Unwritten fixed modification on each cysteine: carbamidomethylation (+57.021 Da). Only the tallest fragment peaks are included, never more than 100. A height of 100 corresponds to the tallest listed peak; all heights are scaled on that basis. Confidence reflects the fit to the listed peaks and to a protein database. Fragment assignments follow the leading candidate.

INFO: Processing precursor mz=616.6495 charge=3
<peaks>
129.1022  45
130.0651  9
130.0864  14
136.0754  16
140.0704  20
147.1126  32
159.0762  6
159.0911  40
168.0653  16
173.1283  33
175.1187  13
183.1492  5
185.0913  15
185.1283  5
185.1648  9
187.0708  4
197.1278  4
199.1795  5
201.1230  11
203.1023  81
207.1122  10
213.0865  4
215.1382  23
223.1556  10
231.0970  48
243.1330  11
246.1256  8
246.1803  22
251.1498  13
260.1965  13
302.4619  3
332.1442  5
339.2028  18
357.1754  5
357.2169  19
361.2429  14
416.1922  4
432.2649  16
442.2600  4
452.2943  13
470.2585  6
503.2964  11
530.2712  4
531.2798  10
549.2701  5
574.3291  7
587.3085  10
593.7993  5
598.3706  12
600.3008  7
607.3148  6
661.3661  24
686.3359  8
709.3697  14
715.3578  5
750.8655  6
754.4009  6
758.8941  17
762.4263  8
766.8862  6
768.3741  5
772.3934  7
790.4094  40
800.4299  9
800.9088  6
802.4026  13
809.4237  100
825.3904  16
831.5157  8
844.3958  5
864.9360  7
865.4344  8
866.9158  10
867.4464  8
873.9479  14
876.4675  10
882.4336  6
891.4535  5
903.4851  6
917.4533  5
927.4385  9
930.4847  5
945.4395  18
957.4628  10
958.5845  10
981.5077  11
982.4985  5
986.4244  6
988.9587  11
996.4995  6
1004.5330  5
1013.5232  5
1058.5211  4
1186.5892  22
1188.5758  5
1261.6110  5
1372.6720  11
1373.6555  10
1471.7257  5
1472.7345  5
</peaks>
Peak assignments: 809.4237 y14(2+) | 203.1023 a2 | 231.0970 b2 | 129.1022 y1-18 | 790.4094 y7 | 159.0911 imm W | 173.1283 int(TV-28) | 147.1126 y1 | 661.3661 y6 | 215.1382 int(TI) | 246.1803 y2 | 945.4395 b8 | 758.8941 y13(2+) | 432.2649 y3 | 709.3697 y12(2+) | 130.0864 y1-17 | 873.9479 y15(2+) | 243.1330 int(IE) | 201.1230 int(TV) | 503.2964 y4 | 587.3085 b5 | 800.4299 y14-18(2+) | 927.4385 b8-18 | 865.4344 y15-17(2+) | 772.3934 y7-18 | 864.9360 y15-18(2+) | 574.3291 y5 | 159.0762 int(SA) | 800.9088 y14-17(2+) | 903.4851 y8 | 1261.6110 y11 | 332.1442 b3 | 1004.5330 y9 | 844.3958 b7 | 917.4533 a8 | 213.0865 b2-18 | 416.1922 int(SAAW) | 197.1278 int(TI-18) | 1058.5211 b9
Match: TETVRPCTIESAAWVK - 0.99
Calculated monoisotopic mass: 1846.9247 Da
Bond coverage: 14 of 15
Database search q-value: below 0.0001
Protein: carnitine O-palmitoyltransferase (100121693, A0A7M7TAB8)
Species: Nasonia vitripennis
Measured neutral mass: 1846.927 Da
Order taken from the database: P6-C7

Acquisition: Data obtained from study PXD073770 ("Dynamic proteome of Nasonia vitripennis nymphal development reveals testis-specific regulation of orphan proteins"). The origin of the sample is Nasonia vitripennis. The protein sample was treated with trypsin for digestion. The instrument used was Q Exactive HF.